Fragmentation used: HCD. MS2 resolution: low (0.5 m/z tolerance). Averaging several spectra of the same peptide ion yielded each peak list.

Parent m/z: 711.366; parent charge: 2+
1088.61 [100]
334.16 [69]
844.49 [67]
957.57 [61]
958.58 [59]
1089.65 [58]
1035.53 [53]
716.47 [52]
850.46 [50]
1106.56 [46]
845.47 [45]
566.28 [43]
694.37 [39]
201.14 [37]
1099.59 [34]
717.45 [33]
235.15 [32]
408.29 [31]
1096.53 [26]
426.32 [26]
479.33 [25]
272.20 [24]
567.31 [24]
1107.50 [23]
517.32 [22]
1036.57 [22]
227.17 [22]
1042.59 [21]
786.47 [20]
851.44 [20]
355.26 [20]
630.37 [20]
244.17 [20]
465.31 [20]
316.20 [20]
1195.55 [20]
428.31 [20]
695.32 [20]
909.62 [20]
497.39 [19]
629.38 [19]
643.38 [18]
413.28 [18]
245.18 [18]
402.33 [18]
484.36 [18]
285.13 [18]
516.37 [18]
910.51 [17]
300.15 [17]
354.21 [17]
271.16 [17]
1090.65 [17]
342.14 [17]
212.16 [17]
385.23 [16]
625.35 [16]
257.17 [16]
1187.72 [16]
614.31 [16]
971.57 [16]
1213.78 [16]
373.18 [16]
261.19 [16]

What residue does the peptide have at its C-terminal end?
Arginine, symbol R.

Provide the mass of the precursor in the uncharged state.
1420.717 Da, i.e. (m/z − 1.00728) × 2.

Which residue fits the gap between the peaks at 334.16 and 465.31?
The observed gap, 131.15, agrees with the residue mass of methionine (M), 131.04.

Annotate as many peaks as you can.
{"y3 +NIR": 402.33, "y4 +N": 516.37, "y5 +L": 629.38, "y6 +S": 716.47, "y7 +Q": 844.49, "y8 +L": 957.57, "y8^2": 479.33, "y9 +M": 1088.61, "y10 +V": 1187.72, "b2 +M[Oxidation]S": 235.15, "b3 +V": 334.16, "b4 +M": 465.31, "y2-NH3": 271.16, "y3-NH3": 385.23, "b3-H2O": 316.20, "y7 13C": 845.47, "y9 13C": 1089.65}

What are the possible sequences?
M[Oxidation]SVMLQSLNNIR
How sure: very high

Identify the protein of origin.
DNA-binding protein StpA (stpA, P0ACG1), residues 1 to 12.

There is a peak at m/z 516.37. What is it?
For m/z 516.37, the assignment is y4: the last 4 residues (NNIR), charge 1+.

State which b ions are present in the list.
b2, b3 and b4.